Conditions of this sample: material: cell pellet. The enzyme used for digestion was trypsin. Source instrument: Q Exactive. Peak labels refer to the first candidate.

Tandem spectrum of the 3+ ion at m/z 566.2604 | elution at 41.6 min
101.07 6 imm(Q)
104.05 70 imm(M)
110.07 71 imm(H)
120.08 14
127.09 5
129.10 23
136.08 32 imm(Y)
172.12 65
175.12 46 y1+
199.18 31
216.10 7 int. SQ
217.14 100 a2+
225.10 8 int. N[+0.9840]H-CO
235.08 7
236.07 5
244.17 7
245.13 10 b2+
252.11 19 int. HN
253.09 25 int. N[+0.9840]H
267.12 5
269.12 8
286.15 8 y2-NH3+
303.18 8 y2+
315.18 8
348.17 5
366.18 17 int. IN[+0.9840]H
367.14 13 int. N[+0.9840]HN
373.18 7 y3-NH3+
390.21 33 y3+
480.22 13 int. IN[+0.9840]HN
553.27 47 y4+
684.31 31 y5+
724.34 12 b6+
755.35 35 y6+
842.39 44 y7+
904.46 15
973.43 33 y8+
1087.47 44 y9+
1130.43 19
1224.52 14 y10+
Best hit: MIIN[+0.9840]HNMSAMYSQR
P(correct): 90%
Competing matches: none
Mods: deamidation on N4
Molecular formula: C70H113N21O22S3
Matched intensity: 78%
Cleavages seen: 11 of 13
Order not shown by the fragments: M1-I2, I3-N4